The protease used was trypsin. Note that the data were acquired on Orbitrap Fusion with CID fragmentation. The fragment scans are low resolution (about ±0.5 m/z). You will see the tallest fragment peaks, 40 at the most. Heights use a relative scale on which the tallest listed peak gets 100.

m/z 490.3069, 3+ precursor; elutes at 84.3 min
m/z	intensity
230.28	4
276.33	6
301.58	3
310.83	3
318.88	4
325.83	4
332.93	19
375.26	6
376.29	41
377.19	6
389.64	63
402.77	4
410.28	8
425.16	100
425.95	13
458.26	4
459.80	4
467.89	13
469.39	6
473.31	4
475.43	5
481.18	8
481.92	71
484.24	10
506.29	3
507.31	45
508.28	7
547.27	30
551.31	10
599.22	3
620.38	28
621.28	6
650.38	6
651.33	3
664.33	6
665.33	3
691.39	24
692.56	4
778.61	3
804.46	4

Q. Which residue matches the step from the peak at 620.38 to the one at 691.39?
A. With a residue mass of 71.04, alanine (A) matches the gap of 71.01.

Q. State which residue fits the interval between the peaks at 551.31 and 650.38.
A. A residue mass of 99.07, that of valine (V), matches the observed gap of 99.07.

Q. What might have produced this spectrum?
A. [+229.1629]-HAIVQALMK[+229.1629]
Est. probability: 99%

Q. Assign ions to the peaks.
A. 325.83 [b4++], 376.29 [y1], 377.19 [y1 13C], 389.64 [b5++], 425.16 [b6++], 459.80 [y6++], 481.92 [b7++], 484.24 [parent-H2O+++], 507.31 [y2], 508.28 [y2 13C], 547.27 [b8++], 551.31 [b3], 620.38 [y3], 621.28 [y3 13C], 650.38 [b4], 691.39 [y4], 692.56 [y4 13C]

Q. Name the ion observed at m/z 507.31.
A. m/z 507.31 is y2: the last 2 residues (MK), charge 1+.